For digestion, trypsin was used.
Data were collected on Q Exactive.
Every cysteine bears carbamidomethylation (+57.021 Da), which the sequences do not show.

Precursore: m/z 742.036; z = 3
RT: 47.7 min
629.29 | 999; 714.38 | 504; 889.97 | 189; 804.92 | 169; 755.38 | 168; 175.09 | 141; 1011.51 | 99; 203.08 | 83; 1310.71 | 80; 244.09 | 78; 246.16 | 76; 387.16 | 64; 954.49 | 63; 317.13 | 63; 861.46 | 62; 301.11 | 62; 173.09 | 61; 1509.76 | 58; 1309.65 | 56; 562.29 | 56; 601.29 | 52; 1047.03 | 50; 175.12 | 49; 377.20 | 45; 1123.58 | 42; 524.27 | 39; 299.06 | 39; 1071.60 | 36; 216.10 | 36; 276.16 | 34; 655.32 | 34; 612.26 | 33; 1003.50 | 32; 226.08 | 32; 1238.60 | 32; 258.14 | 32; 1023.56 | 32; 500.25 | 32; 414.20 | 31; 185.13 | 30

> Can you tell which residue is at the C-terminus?
Lysine [K].

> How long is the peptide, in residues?
It contains 20 residues.

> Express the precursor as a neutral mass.
The m/z less the proton mass (1.00728), all multiplied by 3, is 2223.086 Da.

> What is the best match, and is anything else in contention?
1. MANEGLVSLADDRTVQFTEK | very strong, 99%

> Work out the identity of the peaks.
a2+ 175.09, b2+ 203.08, y2-H2O+ 258.14, y2+ 276.16, internal NEG 301.11, b3+ 317.13, y3+ 377.20, internal DDR 387.16, internal NEGL 414.20, y4+ 524.27, y9++ 562.29, y11++ 655.32, y13++ 755.38, y14++ 804.92, y15++ 861.46, y16++ 889.97, y17++ 954.49, y18++ 1011.51, y19++ 1047.03, y9+ 1123.58, y10+ 1238.60, y11+ 1309.65, y13+ 1509.76

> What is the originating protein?
Iron-dependent repressor (dtxR, Q0RS91), residues 48 to 67.

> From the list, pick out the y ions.
y2, y3, y4, y9, y10, y11, y13, y14, y15, y16, y17, y18 and y19.

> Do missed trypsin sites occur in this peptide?
1, after R13.